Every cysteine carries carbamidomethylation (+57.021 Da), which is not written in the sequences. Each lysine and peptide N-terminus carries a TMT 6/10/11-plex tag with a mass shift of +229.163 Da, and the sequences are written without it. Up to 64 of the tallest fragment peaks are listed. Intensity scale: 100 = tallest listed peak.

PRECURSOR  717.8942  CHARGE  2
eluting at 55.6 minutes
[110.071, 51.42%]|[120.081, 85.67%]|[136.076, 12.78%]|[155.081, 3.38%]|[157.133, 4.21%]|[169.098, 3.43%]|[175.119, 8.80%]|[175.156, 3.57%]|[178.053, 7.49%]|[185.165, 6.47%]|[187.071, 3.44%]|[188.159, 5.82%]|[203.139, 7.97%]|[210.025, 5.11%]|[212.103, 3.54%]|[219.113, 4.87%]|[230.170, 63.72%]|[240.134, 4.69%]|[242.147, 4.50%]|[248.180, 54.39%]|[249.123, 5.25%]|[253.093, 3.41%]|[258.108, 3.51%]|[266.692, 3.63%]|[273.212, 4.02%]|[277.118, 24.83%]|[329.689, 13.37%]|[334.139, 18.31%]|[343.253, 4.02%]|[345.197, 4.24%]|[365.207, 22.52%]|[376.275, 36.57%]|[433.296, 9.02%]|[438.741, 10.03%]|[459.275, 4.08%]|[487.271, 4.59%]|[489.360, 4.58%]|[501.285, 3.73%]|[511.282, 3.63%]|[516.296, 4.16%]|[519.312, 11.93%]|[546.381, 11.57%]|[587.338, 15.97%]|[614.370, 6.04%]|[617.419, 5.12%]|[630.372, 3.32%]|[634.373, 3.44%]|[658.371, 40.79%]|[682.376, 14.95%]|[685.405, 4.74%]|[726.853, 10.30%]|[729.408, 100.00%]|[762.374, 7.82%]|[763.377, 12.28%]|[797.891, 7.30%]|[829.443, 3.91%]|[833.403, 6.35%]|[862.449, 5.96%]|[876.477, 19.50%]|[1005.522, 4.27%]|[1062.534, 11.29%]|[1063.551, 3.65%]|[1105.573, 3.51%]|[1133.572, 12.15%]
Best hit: TQGAAAFEGAVIA (confidence 99%)
Modifications: only the fixed ones | Precursor mass error: +1.5 ppm | Bonds covered: 10 of 12 | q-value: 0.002 | Termini: one end was not made by the enzyme
Interpreted peaks: 203.139: y2 | 459.275: b2 | 516.296: b3 | 587.338: b4 | 658.371: b5 | 729.408: b6 | 876.477: b7 | 1005.522: b8 | 1062.534: b9 | 1133.572: b10 | 630.372: a5 | 258.108: int. EGA | 334.139: int. FEG | 120.081: F immonium | 230.170: cleaved tag

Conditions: Digestion: trypsin.